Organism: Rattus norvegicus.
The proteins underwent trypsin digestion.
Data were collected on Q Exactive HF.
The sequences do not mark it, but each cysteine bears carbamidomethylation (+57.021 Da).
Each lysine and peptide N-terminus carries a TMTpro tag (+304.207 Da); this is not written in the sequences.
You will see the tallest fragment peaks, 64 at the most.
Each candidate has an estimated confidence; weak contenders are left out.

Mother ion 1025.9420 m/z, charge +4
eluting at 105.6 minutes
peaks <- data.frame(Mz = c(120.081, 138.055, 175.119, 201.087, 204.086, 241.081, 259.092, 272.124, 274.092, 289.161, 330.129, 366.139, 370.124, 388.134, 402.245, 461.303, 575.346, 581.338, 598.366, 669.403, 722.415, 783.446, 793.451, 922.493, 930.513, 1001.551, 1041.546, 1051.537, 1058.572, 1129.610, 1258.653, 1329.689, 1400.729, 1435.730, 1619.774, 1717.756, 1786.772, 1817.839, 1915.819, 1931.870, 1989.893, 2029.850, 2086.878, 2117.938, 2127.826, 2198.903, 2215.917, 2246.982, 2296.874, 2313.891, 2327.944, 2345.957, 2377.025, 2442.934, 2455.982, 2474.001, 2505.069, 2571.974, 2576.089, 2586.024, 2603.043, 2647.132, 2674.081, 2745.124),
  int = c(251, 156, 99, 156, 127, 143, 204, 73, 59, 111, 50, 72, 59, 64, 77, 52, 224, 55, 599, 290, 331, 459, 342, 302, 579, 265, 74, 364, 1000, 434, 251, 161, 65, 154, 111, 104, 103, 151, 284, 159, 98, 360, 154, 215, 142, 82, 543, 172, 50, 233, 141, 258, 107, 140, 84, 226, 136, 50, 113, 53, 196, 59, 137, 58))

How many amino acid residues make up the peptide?
Residue count: 34.

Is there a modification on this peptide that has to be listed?
Yes: phosphorylation on S11 and phosphorylation on S13.

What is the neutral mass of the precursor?
The value is 4099.739 Da, the product of (m/z − 1.00728) and 4.

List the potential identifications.
GVNFAEEPMRS(ph)DS(ph)ENGEEEEAAEAGAFNAPVINR
Confidence in the match: 0.99

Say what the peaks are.
120.081 -> F immonium, 175.119 -> y1, 201.087 -> AE internal, 241.081 -> EE-H2O internal, 259.092 -> EE internal, 272.124 -> EAA internal, 289.161 -> y2, 330.129 -> AEE internal, 370.124 -> EEE-H2O internal, 388.134 -> EEE internal, 402.245 -> y3, 461.303 -> b2, 575.346 -> b3, 581.338 -> y5-NH3, 598.366 -> y5, 669.403 -> y6, 722.415 -> b4, 783.446 -> y7, 793.451 -> b5, 922.493 -> b6, 930.513 -> y8, 1001.551 -> y9, 1041.546 -> y10-NH3, 1051.537 -> b7, 1058.572 -> y10, 1129.610 -> y11, 1258.653 -> y12, 1329.689 -> y13, 1400.729 -> y14, 1435.730 -> b10, 1619.774 -> b12-H3PO4, 1717.756 -> b12, 1786.772 -> b13-H3PO4, 1915.819 -> b14-H3PO4, 2029.850 -> b15-H3PO4, 2086.878 -> b16-H3PO4, 2127.826 -> b15, 2215.917 -> b17-H3PO4, 2296.874 -> b17-NH3, 2313.891 -> b17, 2442.934 -> b18, 2474.001 -> b19-H3PO4, 2571.974 -> b19, 2603.043 -> b20-H3PO4, 2674.081 -> b21-H3PO4, 2745.124 -> b22-H3PO4

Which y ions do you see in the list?
y1, y2, y3, y5, y6, y7, y8, y9, y10, y11, y12, y13 and y14.